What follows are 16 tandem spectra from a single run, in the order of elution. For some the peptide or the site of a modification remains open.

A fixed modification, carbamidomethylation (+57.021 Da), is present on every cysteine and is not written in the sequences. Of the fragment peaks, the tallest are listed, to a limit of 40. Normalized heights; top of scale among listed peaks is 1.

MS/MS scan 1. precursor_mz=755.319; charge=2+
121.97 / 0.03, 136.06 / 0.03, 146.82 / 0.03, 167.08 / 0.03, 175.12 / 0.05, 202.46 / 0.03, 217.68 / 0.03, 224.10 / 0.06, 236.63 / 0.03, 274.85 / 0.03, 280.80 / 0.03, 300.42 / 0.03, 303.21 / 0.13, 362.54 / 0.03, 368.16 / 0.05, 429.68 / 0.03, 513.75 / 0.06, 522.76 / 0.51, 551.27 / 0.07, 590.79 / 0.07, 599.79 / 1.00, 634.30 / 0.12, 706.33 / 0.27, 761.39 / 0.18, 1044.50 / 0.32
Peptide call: SGS[Phospho]PGPGEGSAGGEKR, probability 0.90
Calculated monoisotopic mass: 1508.6257 Da; Protein: Transcription intermediary factor 1-beta (TRIM28, Q13263); Species: Homo sapiens
Interpreted peaks:
- 175.12: y1
- 303.21: y2
- 368.16: b5-H3PO4
- 513.75: y11-H2O²⁺
- 522.76: y11²⁺
- 551.27: y12²⁺
- 590.79: y13-H2O²⁺
- 599.79: y13²⁺
- 634.30: y14-H3PO4²⁺
- 706.33: precursor-H3PO4²⁺
- 761.39: y8
- 1044.50: y11

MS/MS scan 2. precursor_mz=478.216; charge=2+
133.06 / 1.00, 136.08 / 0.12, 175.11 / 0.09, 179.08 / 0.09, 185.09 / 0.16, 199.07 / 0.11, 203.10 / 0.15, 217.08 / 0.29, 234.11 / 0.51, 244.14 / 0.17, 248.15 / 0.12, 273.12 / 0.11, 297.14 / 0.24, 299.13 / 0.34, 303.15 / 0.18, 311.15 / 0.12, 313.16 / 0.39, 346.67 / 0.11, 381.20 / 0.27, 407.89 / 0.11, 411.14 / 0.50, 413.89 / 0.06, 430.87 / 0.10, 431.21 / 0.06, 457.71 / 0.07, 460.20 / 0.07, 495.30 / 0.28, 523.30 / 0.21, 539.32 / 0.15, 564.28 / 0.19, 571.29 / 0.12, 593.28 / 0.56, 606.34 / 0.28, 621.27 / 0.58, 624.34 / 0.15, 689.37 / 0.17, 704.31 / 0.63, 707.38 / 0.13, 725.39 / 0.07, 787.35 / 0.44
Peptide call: SRS[Phospho]PITTN, probability 0.98
Calculated monoisotopic mass: 954.4172 Da; Protein: Transcription factor ETV6 (ETV6, P41212); Species: Homo sapiens
Interpreted peaks:
- 133.06: y1
- 185.09: internal-TT-H2O
- 203.10: internal-TT
- 217.08: y2-NH3
- 234.11: y2
- 244.14: b2
- 313.16: b3-H3PO4
- 411.14: b3
- 431.21: y4-NH3
- 523.30: b5-H3PO4
- 593.28: a5
- 621.27: b5
- 624.34: b6-H3PO4
- 704.31: b6-H2O
- 725.39: b7-H3PO4

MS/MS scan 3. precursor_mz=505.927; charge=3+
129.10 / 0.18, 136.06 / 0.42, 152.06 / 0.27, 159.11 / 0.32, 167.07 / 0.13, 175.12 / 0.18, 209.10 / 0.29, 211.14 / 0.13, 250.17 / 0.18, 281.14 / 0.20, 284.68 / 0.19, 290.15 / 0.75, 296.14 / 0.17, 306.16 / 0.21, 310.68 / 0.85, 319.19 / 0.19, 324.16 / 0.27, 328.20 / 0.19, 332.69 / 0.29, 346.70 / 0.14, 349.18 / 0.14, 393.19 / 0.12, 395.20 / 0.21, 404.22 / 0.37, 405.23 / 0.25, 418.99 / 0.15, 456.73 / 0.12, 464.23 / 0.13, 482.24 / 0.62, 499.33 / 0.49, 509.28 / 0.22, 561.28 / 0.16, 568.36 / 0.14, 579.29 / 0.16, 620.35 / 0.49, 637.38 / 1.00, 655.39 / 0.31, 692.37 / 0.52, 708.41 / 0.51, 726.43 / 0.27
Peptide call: SVHASPLASS[Phospho]PVRK, probability 0.98
Calculated monoisotopic mass: 1514.7606 Da
Interpreted peaks:
- 129.10: y1-H2O
- 159.11: a2
- 209.10: internal-HA
- 211.14: internal-PL
- 250.17: y4²⁺
- 281.14: b6-H2O²⁺
- 284.68: y5-H3PO4²⁺
- 290.15: b6²⁺
- 296.14: internal-HAS
- 306.16: b3-H2O
- 324.16: b3
- 328.20: y6-H3PO4²⁺
- 393.19: internal-HASP
- 395.20: b4
- 464.23: b5-H2O
- 482.24: b5
- 499.33: y4
- 561.28: b6-H2O
- 568.36: y5-H3PO4
- 579.29: b6
- 655.39: y6-H3PO4
- 692.37: b7
- 726.43: y7-H3PO4

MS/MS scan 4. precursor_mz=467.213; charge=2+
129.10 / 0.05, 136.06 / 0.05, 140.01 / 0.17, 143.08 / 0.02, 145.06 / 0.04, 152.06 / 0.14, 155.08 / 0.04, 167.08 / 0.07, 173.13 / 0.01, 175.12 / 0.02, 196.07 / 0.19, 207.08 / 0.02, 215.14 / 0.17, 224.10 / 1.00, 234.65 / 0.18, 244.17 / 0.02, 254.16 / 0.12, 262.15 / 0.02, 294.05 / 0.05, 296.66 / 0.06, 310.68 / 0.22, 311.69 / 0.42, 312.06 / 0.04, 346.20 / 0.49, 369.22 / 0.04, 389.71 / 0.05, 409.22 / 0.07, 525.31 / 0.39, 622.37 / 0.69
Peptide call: GSS[Phospho]PGPRPV, probability 0.99
Calculated monoisotopic mass: 932.4117 Da; Protein: Chromatin assembly factor 1 subunit B (CHAF1B, Q13112); Species: Homo sapiens
Interpreted peaks:
- 145.06: b2
- 155.08: internal-PG
- 215.14: y2
- 234.65: y4²⁺
- 254.16: internal-PR
- 294.05: b3-H2O
- 311.69: y6²⁺
- 312.06: b3
- 346.20: y7-H3PO4²⁺
- 389.71: y8-H3PO4²⁺
- 525.31: y5
- 622.37: y6

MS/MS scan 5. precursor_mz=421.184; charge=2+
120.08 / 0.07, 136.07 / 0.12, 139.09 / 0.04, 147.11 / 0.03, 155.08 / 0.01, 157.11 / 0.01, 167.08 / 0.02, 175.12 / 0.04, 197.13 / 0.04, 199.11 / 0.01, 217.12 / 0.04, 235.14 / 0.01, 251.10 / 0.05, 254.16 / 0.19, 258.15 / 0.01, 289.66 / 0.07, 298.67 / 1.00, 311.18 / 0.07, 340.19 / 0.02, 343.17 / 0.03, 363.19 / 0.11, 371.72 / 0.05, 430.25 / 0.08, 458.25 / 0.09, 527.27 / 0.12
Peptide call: RPGFS[Phospho]PT, probability 0.98
Calculated monoisotopic mass: 840.3531 Da
Interpreted peaks:
- 120.08: immonium F
- 199.11: y2-H2O
- 217.12: y2
- 254.16: b2
- 311.18: b3
- 430.25: a4
- 458.25: b4
- 527.27: b5-H3PO4

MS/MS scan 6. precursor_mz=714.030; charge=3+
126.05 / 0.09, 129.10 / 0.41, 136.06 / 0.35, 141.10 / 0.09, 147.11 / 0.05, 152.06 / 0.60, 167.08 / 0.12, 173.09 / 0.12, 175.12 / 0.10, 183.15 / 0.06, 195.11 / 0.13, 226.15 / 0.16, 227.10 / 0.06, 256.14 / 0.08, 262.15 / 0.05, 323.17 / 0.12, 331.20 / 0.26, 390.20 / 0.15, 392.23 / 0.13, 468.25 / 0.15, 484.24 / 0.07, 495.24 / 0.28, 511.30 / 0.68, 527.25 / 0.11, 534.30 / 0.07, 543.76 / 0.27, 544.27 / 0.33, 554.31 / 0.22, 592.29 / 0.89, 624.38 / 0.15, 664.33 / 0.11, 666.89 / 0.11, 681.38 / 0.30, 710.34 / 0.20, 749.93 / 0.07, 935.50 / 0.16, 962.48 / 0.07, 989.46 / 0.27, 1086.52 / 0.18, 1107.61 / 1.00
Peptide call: KASQEPS[Phospho]PKPGTEVIPAAPR, probability 0.90
Calculated monoisotopic mass: 2139.0725 Da; Protein: FLYWCH family member 2 (FLYWCH2, Q96CP2); Species: Homo sapiens
Interpreted peaks:
- 175.12: y1
- 226.15: internal-PK
- 227.10: internal-EP
- 468.25: b9-H3PO4²⁺
- 484.24: internal-PGTEV
- 511.30: y5
- 527.25: b5-NH3
- 544.27: b5
- 554.31: y11²⁺
- 624.38: y6
- 666.89: y13²⁺
- 681.38: precursor-H3PO4³⁺
- 710.34: b7-H3PO4
- 935.50: b9-H3PO4
- 1107.61: y11

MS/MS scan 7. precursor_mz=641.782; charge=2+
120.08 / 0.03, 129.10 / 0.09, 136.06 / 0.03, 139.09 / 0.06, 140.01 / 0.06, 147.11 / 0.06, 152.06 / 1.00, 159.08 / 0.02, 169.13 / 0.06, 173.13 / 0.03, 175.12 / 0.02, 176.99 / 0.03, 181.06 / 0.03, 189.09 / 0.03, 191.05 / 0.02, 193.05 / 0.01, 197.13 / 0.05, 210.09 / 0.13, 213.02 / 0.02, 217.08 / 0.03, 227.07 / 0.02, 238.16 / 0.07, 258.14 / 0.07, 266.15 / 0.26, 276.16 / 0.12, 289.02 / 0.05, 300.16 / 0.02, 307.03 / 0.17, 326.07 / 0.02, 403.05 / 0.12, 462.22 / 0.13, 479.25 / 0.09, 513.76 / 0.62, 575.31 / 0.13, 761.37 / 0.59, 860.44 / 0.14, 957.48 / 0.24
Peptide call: GTS[Phospho]PVGEIGEEK, probability 0.99
Calculated monoisotopic mass: 1281.5490 Da; Protein: Protein SON (SON, P18583); Species: Homo sapiens
Interpreted peaks:
- 129.10: y1-H2O
- 147.11: y1
- 159.08: b2
- 169.13: internal-PV-CO
- 197.13: internal-PV
- 258.14: y2-H2O
- 276.16: y2
- 300.16: internal-GEI
- 326.07: b3
- 462.22: y4
- 479.25: y9²⁺
- 513.76: y10-H3PO4²⁺
- 575.31: y5
- 761.37: y7
- 860.44: y8
- 957.48: y9

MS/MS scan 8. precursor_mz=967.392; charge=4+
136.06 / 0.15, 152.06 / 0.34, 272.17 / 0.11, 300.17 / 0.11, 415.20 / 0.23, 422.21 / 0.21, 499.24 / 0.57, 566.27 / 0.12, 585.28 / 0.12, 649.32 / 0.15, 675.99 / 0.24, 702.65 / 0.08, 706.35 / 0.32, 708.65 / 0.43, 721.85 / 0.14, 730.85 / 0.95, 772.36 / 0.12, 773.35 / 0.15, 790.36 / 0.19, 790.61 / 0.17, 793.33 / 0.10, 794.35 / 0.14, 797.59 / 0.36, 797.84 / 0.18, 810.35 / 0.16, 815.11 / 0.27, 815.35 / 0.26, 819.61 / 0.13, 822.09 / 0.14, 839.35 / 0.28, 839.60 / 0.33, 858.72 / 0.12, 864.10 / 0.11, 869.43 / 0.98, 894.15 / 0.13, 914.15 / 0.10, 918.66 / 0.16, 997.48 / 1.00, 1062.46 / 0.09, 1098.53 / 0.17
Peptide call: IWDPT[Phospho]PSHT[Phospho]PAGAAT[Phospho]PGRGDT[Phospho]PGHATPGHGGATSSAR, probability 0.30 or IWDPTPS[Phospho]HT[Phospho]PAGAAT[Phospho]PGRGDT[Phospho]PGHATPGHGGATSSAR, probability 0.20 or IWDPT[Phospho]PS[Phospho]HT[Phospho]PAGAATPGRGDT[Phospho]PGHATPGHGGATSSAR, probability 0.15 or IWDPT[Phospho]PS[Phospho]HTPAGAAT[Phospho]PGRGDT[Phospho]PGHATPGHGGATSSAR, probability 0.15
Protein: Splicing factor 3B subunit 1 (SF3B1, O75533); Species: Homo sapiens
Interpreted peaks under the best match:
- 272.17: a2
- 300.17: b2
- 415.20: b3
- 422.21: y9²⁺
- 499.24: y11²⁺
- 585.28: y13²⁺
- 649.32: y7
- 706.35: y8
- 708.65: y22³⁺
- 721.85: y16-H2O²⁺
- 730.85: y16²⁺
- 772.36: y17-H3PO4²⁺
- 997.48: y11
- 1062.46: y22²⁺
- 1098.53: y12

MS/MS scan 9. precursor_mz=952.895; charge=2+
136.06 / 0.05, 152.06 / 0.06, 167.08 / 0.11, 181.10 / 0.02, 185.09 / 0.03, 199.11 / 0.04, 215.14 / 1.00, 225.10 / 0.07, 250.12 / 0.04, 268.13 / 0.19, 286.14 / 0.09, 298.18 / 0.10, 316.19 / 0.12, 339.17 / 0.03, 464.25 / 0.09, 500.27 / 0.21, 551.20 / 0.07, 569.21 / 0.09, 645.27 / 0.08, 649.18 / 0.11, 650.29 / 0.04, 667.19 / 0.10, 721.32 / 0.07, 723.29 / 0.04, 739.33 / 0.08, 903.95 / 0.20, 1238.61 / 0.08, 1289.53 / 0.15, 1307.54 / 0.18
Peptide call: SHMS[Phospho]GSPGPGGSNTAPSTPV, probability 0.45 or SHMSGS[Phospho]PGPGGSNTAPSTPV, probability 0.40
Protein: Extended synaptotagmin-2 (ESYT2, A0FGR8); Species: Homo sapiens
Interpreted peaks under the best match:
- 167.08: internal-SP-H2O
- 181.10: internal-TP-H2O
- 185.09: internal-SP
- 199.11: internal-TP
- 215.14: y2
- 225.10: b2
- 268.13: internal-PST-H2O
- 286.14: internal-PST
- 298.18: y3-H2O
- 316.19: y3
- 339.17: internal-SPGP
- 500.27: y5
- 569.21: b6-H3PO4
- 649.18: b6-H2O
- 667.19: b6
- 723.29: b8-H3PO4
- 1238.61: y14
- 1307.54: b15-H3PO4

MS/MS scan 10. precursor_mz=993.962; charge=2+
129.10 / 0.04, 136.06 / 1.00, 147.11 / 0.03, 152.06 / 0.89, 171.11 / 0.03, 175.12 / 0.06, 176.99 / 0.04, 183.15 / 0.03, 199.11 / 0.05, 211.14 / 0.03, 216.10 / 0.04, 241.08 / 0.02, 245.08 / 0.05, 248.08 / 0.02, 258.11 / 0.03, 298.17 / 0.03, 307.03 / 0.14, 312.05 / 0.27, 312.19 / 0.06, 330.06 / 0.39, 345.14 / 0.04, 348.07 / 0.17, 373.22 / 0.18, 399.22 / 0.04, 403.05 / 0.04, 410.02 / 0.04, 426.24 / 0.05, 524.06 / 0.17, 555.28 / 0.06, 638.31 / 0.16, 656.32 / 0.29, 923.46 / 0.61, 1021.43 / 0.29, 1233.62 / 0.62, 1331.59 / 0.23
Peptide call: TPLSQEPVNPPSEAS[Phospho]PTR, probability 0.80 or TPLSQEPVNPPS[Phospho]EASPTR, probability 0.10
Protein: Serine/arginine repetitive matrix protein 2 (SRRM2, Q9UQ35); Species: Homo sapiens
Interpreted peaks under the best match:
- 171.11: a2
- 175.12: y1
- 183.15: internal-PL-CO
- 199.11: b2
- 211.14: internal-PL
- 216.10: internal-SQ
- 258.11: internal-QE
- 298.17: internal-PLS
- 312.19: b3
- 345.14: internal-SQE
- 373.22: y3
- 399.22: b4
- 426.24: internal-PLSQ
- 555.28: internal-PLSQE
- 638.31: b6-H2O
- 656.32: b6
- 923.46: y9-H3PO4
- 1021.43: y9
- 1233.62: y12-H3PO4
- 1331.59: y12

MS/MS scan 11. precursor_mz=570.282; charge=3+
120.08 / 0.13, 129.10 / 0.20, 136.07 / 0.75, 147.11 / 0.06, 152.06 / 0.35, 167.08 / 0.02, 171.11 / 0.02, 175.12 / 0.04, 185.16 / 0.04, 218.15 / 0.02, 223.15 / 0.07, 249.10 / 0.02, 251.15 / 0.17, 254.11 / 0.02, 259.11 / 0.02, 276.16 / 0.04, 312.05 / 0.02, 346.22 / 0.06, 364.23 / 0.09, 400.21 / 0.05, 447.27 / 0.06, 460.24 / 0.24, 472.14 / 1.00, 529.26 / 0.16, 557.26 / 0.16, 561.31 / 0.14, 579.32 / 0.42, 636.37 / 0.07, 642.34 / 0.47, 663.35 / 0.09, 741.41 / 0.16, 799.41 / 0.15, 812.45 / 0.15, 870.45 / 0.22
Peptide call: HLITNYGAVLS[Phospho]PSEK, probability 0.99
Calculated monoisotopic mass: 1707.8233 Da; Protein: Interleukin-1 receptor-associated kinase 3 (IRAK3, Q9Y616); Species: Homo sapiens
Interpreted peaks:
- 129.10: y1-H2O
- 136.07: immonium Y
- 147.11: y1
- 171.11: internal-AV
- 223.15: a2
- 251.15: b2
- 276.16: y2
- 346.22: b3-H2O
- 364.23: b3
- 400.21: b7²⁺
- 447.27: b4-H2O
- 460.24: y4
- 529.26: y5-H3PO4
- 561.31: b5-H2O
- 579.32: b5
- 642.34: y6-H3PO4
- 741.41: y7-H3PO4
- 799.41: b7
- 812.45: y8-H3PO4
- 870.45: b8

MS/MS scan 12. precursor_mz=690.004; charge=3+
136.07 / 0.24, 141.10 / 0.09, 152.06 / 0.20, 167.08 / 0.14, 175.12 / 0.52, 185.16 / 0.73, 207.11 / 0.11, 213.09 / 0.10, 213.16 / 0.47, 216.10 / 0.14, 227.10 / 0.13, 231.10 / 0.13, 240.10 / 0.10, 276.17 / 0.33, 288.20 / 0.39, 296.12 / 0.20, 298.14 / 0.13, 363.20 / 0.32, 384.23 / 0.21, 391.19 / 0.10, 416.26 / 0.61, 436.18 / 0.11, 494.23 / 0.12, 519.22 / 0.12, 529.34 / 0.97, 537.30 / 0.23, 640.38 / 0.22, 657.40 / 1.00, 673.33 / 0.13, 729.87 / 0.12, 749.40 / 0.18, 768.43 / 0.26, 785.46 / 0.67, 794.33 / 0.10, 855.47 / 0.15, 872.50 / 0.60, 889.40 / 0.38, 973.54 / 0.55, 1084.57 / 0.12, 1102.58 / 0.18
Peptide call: VLTSS[Phospho]PEATETSQQLQLR, probability 0.70 or VLTS[Phospho]SPEATETSQQLQLR, probability 0.20 or VLT[Phospho]SSPEATETSQQLQLR, probability 0.05
Protein: NFATC2-interacting protein (NFATC2IP, Q8NCF5); Species: Homo sapiens
Interpreted peaks under the best match:
- 175.12: y1
- 185.16: a2
- 213.09: internal-TE-H2O
- 213.16: b2
- 216.10: internal-SQ
- 227.10: internal-PE
- 231.10: internal-TE
- 288.20: y2
- 298.14: internal-PEA
- 416.26: y3
- 529.34: y4
- 640.38: y5-NH3
- 657.40: y5
- 768.43: y6-NH3
- 785.46: y6
- 794.33: b7
- 855.47: y7-NH3
- 872.50: y7
- 973.54: y8
- 1084.57: y9-H2O
- 1102.58: y9

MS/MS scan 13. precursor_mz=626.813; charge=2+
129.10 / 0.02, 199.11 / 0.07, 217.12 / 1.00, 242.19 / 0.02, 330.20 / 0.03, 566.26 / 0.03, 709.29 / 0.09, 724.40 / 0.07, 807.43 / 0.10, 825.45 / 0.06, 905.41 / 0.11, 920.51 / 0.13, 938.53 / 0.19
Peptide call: KLS[Phospho]GDQITLPT, probability 0.99
Calculated monoisotopic mass: 1251.6112 Da; Protein: Receptor-binding cancer antigen expressed on SiSo cells (EBAG9, O00559); Species: Homo sapiens
Interpreted peaks:
- 199.11: y2-H2O
- 217.12: y2
- 242.19: b2
- 330.20: y3
- 709.29: b6
- 724.40: b7-H3PO4
- 825.45: b8-H3PO4
- 905.41: b8-H2O
- 938.53: b9-H3PO4

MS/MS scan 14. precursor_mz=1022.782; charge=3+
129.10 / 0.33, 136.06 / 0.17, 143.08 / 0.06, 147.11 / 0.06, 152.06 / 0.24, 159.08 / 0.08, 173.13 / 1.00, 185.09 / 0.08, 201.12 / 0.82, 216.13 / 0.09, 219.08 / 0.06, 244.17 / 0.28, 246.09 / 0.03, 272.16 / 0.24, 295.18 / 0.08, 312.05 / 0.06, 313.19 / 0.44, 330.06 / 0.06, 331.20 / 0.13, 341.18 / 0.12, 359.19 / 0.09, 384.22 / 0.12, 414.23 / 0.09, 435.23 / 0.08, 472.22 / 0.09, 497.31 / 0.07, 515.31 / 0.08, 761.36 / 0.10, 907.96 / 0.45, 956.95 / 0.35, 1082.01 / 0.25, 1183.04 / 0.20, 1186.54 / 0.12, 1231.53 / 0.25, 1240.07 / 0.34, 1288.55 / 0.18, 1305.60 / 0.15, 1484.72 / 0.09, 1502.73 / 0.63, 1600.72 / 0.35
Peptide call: SLASMNSDCSTPSKPTSESFDLELAS[Phospho]PK, probability 0.85 or SLASMNSDCSTPSKPTSES[Phospho]FDLELASPK, probability 0.10
Calculated monoisotopic mass: 3065.3247 Da; Protein: Dedicator of cytokinesis protein 2 (DOCK2, Q92608); Species: Homo sapiens
Interpreted peaks under the best match:
- 129.10: y1-H2O
- 147.11: y1
- 159.08: internal-AS
- 173.13: a2
- 185.09: internal-PS
- 201.12: b2
- 216.13: internal-SK
- 219.08: internal-SM
- 244.17: y2
- 246.09: internal-MN
- 272.16: b3
- 313.19: y3-H3PO4
- 331.20: a4
- 341.18: b4-H2O
- 359.19: b4
- 384.22: y4-H3PO4
- 414.23: internal-TPSK
- 472.22: b5-H2O
- 497.31: y5-H3PO4
- 907.96: y17-H3PO4²⁺
- 956.95: y17²⁺
- 1082.01: y20-H3PO4²⁺
- 1183.04: y22-H3PO4²⁺
- 1186.54: y10
- 1240.07: y23-H3PO4²⁺
- 1305.60: y24-H3PO4²⁺
- 1502.73: y14-H3PO4
- 1600.72: y14

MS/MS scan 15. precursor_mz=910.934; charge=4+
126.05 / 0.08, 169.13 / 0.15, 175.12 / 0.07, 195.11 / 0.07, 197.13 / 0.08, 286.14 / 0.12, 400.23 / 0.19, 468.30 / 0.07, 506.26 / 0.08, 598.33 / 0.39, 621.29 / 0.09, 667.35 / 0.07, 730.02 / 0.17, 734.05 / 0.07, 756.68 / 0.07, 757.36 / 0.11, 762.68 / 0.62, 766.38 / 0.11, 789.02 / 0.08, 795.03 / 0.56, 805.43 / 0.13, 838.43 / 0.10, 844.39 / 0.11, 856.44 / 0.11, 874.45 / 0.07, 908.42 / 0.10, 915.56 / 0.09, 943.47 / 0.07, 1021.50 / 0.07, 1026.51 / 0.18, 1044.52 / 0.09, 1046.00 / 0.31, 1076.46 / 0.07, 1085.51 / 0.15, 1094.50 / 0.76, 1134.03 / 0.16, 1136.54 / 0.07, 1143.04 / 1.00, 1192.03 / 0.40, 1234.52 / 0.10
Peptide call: IGDISTSTVSTPVPPPVDDTWLQSASSHS[Phospho]PTPQR, probability 0.80
Interpreted peaks:
- 169.13: internal-PV-CO
- 175.12: y1
- 195.11: internal-PP
- 197.13: internal-PV
- 286.14: b3
- 400.23: y3
- 506.26: internal-PPPVD
- 598.33: y5
- 621.29: internal-PPPVDD
- 667.35: y6-H3PO4
- 762.68: y20³⁺
- 795.03: y21³⁺
- 856.44: b9-H2O
- 874.45: b9
- 943.47: b10-H2O
- 1044.52: b11-H2O
- 1046.00: y19-H3PO4²⁺
- 1076.46: y9
- 1136.54: y11-H3PO4
- 1143.04: y21-H3PO4²⁺
- 1192.03: y21²⁺
- 1234.52: y11

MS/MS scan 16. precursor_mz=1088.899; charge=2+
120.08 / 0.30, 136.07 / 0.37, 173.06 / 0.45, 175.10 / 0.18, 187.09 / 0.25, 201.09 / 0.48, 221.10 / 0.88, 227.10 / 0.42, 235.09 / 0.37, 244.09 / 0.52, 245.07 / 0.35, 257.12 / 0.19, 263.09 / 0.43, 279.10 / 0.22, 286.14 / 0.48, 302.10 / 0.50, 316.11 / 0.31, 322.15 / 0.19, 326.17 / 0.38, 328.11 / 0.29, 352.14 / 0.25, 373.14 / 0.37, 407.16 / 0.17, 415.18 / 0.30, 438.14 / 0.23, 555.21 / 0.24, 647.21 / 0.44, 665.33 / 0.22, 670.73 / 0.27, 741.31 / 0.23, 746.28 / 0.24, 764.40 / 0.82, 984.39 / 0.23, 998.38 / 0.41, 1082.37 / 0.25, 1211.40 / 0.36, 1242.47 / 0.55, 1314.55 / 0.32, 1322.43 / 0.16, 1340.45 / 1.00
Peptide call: ALGGEDS[Phospho]ENEEELGDEAMMA, probability 0.90
Calculated monoisotopic mass: 2175.7861 Da; Protein: Myb-binding protein 1A (MYBBP1A, Q9BQG0); Species: Homo sapiens
Interpreted peaks:
- 221.10: y2
- 244.09: internal-GGE
- 286.14: internal-LGD
- 302.10: internal-GED
- 316.11: internal-DEA
- 352.14: y3
- 373.14: internal-ENE
- 415.18: internal-ELGD
- 741.31: b8-H3PO4
- 984.39: b10-H3PO4
- 1082.37: b10
- 1211.40: b11
- 1242.47: b12-H3PO4
- 1322.43: b12-H2O
- 1340.45: b12

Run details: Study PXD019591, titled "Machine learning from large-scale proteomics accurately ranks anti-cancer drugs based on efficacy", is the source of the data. Sampled organism(s): Homo sapiens. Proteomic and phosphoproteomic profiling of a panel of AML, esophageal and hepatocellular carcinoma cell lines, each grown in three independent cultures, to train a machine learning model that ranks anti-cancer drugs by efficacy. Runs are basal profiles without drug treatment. Sample conditions: material: cancer cell line. Digestion enzyme: trypsin. Instrument for these spectra: Q Exactive Plus.